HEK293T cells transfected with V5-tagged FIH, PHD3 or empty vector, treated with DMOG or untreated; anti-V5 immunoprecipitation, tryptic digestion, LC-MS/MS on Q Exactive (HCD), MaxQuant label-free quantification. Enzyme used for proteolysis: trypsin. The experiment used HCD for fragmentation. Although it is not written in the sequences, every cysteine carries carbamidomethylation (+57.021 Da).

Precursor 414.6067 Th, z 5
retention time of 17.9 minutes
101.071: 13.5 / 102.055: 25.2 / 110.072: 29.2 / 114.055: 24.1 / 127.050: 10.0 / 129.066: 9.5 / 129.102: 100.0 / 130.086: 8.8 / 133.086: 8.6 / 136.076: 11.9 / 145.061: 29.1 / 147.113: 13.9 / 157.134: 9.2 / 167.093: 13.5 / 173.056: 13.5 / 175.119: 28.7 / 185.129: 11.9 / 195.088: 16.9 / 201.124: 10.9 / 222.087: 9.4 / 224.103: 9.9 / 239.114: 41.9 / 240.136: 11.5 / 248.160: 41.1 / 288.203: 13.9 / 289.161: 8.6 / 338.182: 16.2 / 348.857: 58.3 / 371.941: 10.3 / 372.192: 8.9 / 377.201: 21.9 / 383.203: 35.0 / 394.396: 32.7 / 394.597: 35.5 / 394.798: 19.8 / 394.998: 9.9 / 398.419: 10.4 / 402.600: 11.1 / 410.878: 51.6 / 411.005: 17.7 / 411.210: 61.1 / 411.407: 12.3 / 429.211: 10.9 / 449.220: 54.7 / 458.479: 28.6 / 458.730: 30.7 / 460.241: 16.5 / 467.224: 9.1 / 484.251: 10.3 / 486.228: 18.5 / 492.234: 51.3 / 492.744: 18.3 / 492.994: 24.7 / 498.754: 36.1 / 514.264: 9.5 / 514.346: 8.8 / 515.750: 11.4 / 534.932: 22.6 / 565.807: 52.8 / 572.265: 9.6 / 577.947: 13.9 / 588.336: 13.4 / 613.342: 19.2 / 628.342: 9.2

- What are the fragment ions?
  {"y1 +R": 175.12, "y2 +I": 288.20, "y8^3": 348.86, "y10^3 +GE": 410.88, "y11^3 +D": 449.22, "y12^3 +E": 492.23, "y13^3 +K": 534.93, "y14^3 +E": 577.95, "y16^5 +HV": 394.40, "b2 +TH": 239.11, "b3 +V": 338.18, "b4 +E": 467.22, "y4-18": 514.26, "b5-18^2": 289.16, "precursor-18^5": 411.01, "int EARE": 486.23, "imm(E)": 102.06, "imm(H)": 110.07, "y16^5 13C": 394.60, "y16^5 13C2": 394.80, "y16^5 13C3": 395.00, "y10^3 13C": 411.21}

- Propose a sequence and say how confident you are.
  THVEKEDGEARERDEIR (secure)